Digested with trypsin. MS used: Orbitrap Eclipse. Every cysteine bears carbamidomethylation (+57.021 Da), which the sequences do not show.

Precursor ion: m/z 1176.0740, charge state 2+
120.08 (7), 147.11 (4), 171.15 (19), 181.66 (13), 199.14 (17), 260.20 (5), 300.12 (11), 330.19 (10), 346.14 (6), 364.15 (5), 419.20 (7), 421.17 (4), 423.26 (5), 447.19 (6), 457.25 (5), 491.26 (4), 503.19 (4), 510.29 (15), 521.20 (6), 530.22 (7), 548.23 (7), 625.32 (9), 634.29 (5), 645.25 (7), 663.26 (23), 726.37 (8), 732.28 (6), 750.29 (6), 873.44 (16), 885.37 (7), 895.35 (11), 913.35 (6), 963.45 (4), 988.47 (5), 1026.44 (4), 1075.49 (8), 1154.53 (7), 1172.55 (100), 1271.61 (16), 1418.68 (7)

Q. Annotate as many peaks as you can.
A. y1 +K 147.11, y2 +I 260.20, y3 +Y 423.26, y4 +S 510.29, y5 +D 625.32, y6 +T 726.37, y7 +F 873.44, y8 +D 988.47, y9 +S 1075.49, y10 +P 1172.55, y11 +V 1271.61, y12 +F 1418.68, y17++ 963.45, b2 +VV 199.14, y10-H2O 1154.53, a2 171.15, int PSD 300.12, int FDT-H2O 346.14, int FDT 364.15, int GFDT 421.17, int PSDF 447.19, int PSDFT 548.23, int PSDFTD 663.26, immonium F 120.08

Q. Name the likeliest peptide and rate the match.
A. VVLGGSGFDTFVPSDFTDSYIK - 99%

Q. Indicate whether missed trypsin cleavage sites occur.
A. No site was missed.